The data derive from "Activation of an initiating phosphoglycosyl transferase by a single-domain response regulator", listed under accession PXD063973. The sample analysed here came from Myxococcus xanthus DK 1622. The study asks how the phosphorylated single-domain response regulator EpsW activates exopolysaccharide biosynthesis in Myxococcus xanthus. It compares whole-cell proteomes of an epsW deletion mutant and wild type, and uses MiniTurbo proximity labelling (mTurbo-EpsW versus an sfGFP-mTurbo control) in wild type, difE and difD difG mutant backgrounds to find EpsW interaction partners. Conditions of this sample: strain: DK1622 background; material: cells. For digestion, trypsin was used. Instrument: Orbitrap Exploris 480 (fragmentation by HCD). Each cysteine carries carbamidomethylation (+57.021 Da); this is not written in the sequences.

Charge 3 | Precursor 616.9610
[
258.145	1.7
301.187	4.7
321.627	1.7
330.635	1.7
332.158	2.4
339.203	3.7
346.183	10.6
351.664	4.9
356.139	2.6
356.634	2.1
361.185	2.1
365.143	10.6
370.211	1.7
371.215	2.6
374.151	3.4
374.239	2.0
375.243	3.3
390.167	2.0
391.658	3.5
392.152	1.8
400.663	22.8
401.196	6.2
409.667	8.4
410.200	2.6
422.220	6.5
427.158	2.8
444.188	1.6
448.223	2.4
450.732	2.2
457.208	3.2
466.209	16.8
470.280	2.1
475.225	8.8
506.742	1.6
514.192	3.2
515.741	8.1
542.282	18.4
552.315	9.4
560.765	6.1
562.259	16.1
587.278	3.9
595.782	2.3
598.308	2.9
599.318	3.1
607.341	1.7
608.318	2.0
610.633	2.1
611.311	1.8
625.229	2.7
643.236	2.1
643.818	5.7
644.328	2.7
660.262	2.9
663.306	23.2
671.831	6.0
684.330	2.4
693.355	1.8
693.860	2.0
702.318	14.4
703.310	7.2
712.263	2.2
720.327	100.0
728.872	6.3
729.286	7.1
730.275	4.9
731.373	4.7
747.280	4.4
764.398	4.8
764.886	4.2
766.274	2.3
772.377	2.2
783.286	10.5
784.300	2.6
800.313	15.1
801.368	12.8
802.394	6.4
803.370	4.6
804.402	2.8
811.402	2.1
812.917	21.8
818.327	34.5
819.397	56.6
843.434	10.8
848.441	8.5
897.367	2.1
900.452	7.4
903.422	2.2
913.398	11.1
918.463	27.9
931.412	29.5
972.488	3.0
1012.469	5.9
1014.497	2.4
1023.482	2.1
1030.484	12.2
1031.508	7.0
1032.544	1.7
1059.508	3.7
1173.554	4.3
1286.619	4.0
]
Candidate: QGGSNSESAIVVGTSEGNR
ID confidence: 0.99
Modifications: none
Chemical formula: C72H121N25O32
Calculated monoisotopic mass: 1847.8609 Da
Precursor mass error: +0.1 ppm
Share of listed intensity explained: 54%
Bonds covered: 10 of 18
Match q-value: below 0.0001
Protein match: LysM domain protein (MXAN_0563, Q1DEU1)
Protein's organism: Myxococcus xanthus
Neutral mass: 1847.861 Da
Order taken from the database: Q1-N5, S6-E7, S8-A9, G17-R19
Peak assignments: {"258.145": "VGT internal", "332.158": "y6^2", "346.183": "y3", "351.664": "y7-H2O^2", "401.196": "y8-H2O^2", "410.200": "y8^2", "427.158": "b5-NH3", "444.188": "b5", "450.732": "y9-H2O^2", "475.225": "y4", "514.192": "b6-NH3", "562.259": "y5", "643.236": "b7-NH3", "660.262": "b7", "663.306": "y6", "702.318": "y7-H2O", "720.327": "y7", "729.286": "b8-H2O", "800.313": "b9-H2O", "818.327": "b9", "819.397": "y8", "900.452": "y9-H2O", "903.422": "a10", "913.398": "b10-H2O", "918.463": "y9", "931.412": "b10", "1012.469": "b11-H2O", "1030.484": "b11"}